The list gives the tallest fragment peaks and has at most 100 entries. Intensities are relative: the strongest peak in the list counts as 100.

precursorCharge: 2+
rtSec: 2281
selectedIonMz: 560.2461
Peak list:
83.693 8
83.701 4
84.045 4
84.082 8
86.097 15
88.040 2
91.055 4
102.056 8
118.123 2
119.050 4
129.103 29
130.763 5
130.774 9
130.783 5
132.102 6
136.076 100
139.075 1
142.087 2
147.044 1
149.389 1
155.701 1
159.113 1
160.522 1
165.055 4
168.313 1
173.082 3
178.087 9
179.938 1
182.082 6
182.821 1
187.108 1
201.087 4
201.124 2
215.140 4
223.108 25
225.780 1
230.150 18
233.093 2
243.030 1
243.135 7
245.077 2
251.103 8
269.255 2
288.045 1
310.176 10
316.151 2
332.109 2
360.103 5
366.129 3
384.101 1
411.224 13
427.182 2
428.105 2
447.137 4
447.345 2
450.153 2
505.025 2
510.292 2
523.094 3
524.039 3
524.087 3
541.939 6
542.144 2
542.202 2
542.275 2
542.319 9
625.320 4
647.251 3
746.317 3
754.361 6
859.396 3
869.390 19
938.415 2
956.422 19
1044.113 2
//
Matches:
- YSDEDVTKY | 99%
Modifications: none
Formula: C49H70N10O20
Calculated mass: 1118.4768 Da
Precursor mass error: +0.8 ppm
Species: Homo sapiens
Observed mass: 1118.478 Da
Assigned peaks: {"84.05": "immonium E-H2O", "84.08": "immonium K-NH3", "88.04": "immonium D", "102.06": "immonium E", "136.08": "immonium Y", "182.08": "y1", "201.12": "internal-VT", "223.11": "a2", "230.15": "internal-TK", "233.09": "b2-H2O", "245.08": "internal-DE", "251.10": "b2", "310.18": "y2", "316.15": "internal-DVT", "332.11": "internal-SDE", "360.10": "internal-DED", "366.13": "b3", "411.22": "y3", "447.14": "internal-SDED", "510.29": "y4", "625.32": "y5", "754.36": "y6", "869.39": "y7", "938.42": "b8", "956.42": "y8"}

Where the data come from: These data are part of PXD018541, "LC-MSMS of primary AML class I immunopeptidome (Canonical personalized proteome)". Sample species: Homo sapiens. Sample details: material: leukemic blasts; clinical group: acute myeloid leukemia; extract: MHC class I peptides. Which protease was used? None; the peptides were measured undigested. The experiment used Q Exactive HF as its mass spectrometer.